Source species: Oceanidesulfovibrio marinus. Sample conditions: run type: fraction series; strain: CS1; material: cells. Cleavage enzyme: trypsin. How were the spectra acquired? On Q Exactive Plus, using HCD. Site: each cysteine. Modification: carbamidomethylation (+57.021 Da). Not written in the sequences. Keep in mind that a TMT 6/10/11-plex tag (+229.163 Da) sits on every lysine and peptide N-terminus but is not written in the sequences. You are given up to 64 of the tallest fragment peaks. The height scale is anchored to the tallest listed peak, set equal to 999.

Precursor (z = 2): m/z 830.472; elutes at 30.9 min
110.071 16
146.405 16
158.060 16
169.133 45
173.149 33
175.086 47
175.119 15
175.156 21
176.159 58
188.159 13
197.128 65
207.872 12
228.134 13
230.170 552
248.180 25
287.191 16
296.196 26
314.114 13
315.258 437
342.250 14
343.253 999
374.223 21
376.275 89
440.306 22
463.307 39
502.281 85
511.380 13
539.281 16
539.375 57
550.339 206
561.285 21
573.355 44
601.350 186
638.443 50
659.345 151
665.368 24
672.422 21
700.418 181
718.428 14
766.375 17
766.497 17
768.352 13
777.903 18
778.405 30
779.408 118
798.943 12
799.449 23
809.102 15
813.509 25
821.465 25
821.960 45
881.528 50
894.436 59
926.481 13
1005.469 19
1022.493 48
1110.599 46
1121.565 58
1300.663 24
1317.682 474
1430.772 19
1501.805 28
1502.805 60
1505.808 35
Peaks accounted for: 376.275 [y1 +K], 463.307 [y2 +S], 550.339 [y3 +S], 665.368 [y4 +D], 779.408 [y5 +N], 894.436 [y6 +D], 1022.493 [y7 +Q], 1121.565 [y8 +V], 561.285 [y8++], 1317.682 [y10 +PV], 659.345 [y10++], 343.253 [b1 +I], 440.306 [b2 +P], 539.375 [b3 +V], 638.443 [b4 +V], 766.497 [b5 +Q], 881.528 [b6 +D], 1110.599 [b8 +ND], 1005.469 [y7-NH3], 1300.663 [y10-NH3], 315.258 [a1], 511.380 [a3], 821.465 [p-H2O++], 821.960 [p-NH3++], 169.133 [PV-CO internal], 197.128 [PV internal], 228.134 [VQ internal], 296.196 [PVV internal], 539.281 [PVVQD internal], 230.170 [whole tag]
Peptide: IPVVQDNDSSK
Est. probability: 99%
Runners-up: -
Theoretical neutral mass: 1658.9245 Da | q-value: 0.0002 | Residues the ladder does not order: none